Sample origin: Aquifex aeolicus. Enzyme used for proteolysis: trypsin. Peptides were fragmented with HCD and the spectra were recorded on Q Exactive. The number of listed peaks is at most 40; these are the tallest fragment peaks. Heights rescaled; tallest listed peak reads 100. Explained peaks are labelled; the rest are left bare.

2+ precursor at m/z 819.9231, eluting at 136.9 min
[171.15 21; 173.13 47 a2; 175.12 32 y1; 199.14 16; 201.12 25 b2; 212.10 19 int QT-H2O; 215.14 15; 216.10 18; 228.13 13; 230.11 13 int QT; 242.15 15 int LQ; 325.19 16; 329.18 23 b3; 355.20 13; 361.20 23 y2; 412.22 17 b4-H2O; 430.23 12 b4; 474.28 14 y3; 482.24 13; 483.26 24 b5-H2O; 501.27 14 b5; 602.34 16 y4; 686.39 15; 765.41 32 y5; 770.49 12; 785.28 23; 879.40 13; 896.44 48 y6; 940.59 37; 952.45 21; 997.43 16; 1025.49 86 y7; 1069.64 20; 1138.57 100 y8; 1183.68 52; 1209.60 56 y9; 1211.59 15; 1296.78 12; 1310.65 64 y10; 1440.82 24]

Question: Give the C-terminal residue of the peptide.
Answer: R = arginine.

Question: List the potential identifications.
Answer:
1) SLQTAIEMYQIWR - probable

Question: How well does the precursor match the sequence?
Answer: Compared with the calculated m/z (819.9191), the error amounts to +4.9 ppm.

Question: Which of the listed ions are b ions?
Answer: b2, b3, b4 and b5.